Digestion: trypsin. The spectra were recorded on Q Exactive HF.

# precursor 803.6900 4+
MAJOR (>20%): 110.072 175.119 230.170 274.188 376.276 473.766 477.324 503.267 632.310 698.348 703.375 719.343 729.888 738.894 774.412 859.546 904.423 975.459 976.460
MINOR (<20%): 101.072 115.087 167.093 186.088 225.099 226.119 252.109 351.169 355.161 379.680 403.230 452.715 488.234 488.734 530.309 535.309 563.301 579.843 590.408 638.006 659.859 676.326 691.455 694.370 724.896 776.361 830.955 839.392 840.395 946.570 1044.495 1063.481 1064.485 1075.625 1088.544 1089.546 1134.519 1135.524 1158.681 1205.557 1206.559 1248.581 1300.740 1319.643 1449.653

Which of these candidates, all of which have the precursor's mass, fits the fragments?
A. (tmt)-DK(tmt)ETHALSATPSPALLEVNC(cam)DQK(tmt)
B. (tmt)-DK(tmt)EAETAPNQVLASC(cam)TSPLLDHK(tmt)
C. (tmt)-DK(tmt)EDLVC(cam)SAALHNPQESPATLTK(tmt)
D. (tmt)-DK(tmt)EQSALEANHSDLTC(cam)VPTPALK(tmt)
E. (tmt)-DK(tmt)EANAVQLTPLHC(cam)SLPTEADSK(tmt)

The answer is C. Matched ions (b and y): 2 for A, 3 for B, 17 for C, 1 for D and 1 for E.

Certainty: high
Annotated peaks:
101.072: imm Q
110.072: imm H
226.119: int. PQ
230.170: tag ion
252.109: int. HN
355.161: int. PQE
376.276: y1
473.766: b4^2
477.324: y2
530.309: b5^2
579.843: b6^2
590.408: y3
638.006: b13^3
659.859: b7^2
691.455: y4
694.370: b8-18^2
703.375: b8^2
729.888: b9-18^2
738.894: b9^2
774.412: b10^2
830.955: b11^2
859.546: y6
1075.625: y8
1158.681: b6
1300.740: y10
Likely also present: (tmt)-SADESGQALLAASHYASDEVR, charge 3, m/z 802.73; its peaks: y1 175.119, y2 274.188, y3 403.230, b3 503.267, b4 632.310, y6 676.326, b5 719.343, b6 776.361, y7 839.392, b7 904.423, b8 975.459, y9 1063.481, b9 1088.544, y10 1134.519, y11 1205.557